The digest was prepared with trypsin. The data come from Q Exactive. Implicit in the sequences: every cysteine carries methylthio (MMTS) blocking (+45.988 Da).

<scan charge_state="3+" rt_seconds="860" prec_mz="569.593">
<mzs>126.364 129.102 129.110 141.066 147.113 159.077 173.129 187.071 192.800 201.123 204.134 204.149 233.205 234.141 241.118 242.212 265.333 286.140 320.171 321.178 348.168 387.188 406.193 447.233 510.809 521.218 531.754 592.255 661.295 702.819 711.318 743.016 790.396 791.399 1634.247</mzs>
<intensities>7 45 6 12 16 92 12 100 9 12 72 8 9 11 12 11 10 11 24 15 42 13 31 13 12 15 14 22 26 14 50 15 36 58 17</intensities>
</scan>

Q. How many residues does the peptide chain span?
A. 17 residues long.

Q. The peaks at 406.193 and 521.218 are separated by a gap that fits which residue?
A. Gap 115.025: aspartate (D), residue mass 115.027.

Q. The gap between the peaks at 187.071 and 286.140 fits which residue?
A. Spacing 99.069 -> valine (V), residue mass 99.068.

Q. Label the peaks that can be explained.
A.
147.113	y1 +K
204.134	y2 +G
406.193	y4 +SD
521.218	y5 +D
592.255	y6 +A
711.318	y14²⁺
187.071	b2 +DA
286.140	b3 +V
387.188	b4 +T
129.102	y1-H2O
159.077	a2
173.129	int(VT-CO)
201.123	int(VT)

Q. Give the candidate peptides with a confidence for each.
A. {"DAVTGSDFGHKADSDGK": "99%"}

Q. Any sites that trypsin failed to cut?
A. 1 missed: after K11.

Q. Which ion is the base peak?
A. The ion observed at m/z 187.071 is b2. It represents the first 2 residues (DA), charge 1+.